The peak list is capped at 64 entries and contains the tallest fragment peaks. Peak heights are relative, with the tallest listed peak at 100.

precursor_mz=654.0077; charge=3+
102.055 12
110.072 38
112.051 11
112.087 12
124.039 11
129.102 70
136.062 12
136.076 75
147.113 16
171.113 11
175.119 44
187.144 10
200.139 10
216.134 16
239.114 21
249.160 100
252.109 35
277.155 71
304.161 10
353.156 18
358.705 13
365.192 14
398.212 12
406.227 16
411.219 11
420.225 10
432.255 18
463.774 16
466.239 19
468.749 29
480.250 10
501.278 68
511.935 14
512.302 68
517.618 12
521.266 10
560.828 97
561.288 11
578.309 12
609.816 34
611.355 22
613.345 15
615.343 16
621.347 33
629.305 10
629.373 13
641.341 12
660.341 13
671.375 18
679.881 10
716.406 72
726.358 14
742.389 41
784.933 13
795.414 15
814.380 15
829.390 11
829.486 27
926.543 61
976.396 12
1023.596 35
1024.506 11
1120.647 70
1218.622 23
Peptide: LYINHTPPPLSKS[Phospho]KER
Est. probability: 99%
Other possibilities: none found
Modified residues: phosphorylation on S13 | Formula: C85H139N24O27P | Precursor mass error: +1.7 ppm | Backbone bonds with an ion: 9 of 15 | From protein: THO complex subunit 2 (THOC2, Q8NI27) | Location: 1438-1453 | Protein's organism: Homo sapiens | Observed mass: 1959.001 Da | Order not shown by the fragments: L1-Y2, I3-H5, P9-L10, S11-S13
Peaks accounted for:
102.055 12 Imm-E
110.072 38 Imm-H
112.051 11 ?
112.087 12 Imm-R-NH3
124.039 11 ?
129.102 70 ?
136.062 12 ?
136.076 75 Imm-Y
147.113 16 ?
171.113 11 ?
175.119 44 y1
187.144 10 ?
200.139 10 ?
216.134 16 internal SK
239.114 21 internal HT
249.160 100 a2
252.109 35 internal NH
277.155 71 b2
304.161 10 y2
353.156 18 internal NHT
358.705 13 y6-H3PO4++
365.192 14 internal INH
398.212 12 ?
406.227 16 ?
411.219 11 b7-H2O++
420.225 10 b7++
432.255 18 y3
463.774 16 y8-H3PO4++
466.239 19 internal INHT
468.749 29 b8++
480.250 10 ?
501.278 68 y4-H3PO4
511.935 14 ?
512.302 68 y9-H3PO4++
517.618 12 ?
521.266 10 ?
560.828 97 y10-H3PO4++
561.288 11 y9++
578.309 12 ?
609.816 34 y10++
611.355 22 y11-H3PO4++
613.345 15 a5
615.343 16 ?
621.347 33 prec-H3PO4+++
629.305 10 ?
629.373 13 y5-H3PO4
641.341 12 b5
660.341 13 y11++
671.375 18 ?
679.881 10 y12-H3PO4++
716.406 72 y6-H3PO4
726.358 14 ?
742.389 41 b6
784.933 13 ?
795.414 15 ?
814.380 15 y6
829.390 11 ?
829.486 27 y7-H3PO4
926.543 61 y8-H3PO4
976.396 12 ?
1023.596 35 y9-H3PO4
1024.506 11 y8
1120.647 70 y10-H3PO4
1218.622 23 y10

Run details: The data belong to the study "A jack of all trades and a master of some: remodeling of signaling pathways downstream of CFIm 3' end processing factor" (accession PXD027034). Sample: Homo sapiens. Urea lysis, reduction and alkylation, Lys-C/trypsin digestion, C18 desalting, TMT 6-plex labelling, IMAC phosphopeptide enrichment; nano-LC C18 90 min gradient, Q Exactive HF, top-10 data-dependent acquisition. Conditions of this sample: material: cultured cells (cell line). Data were collected on Q Exactive HF.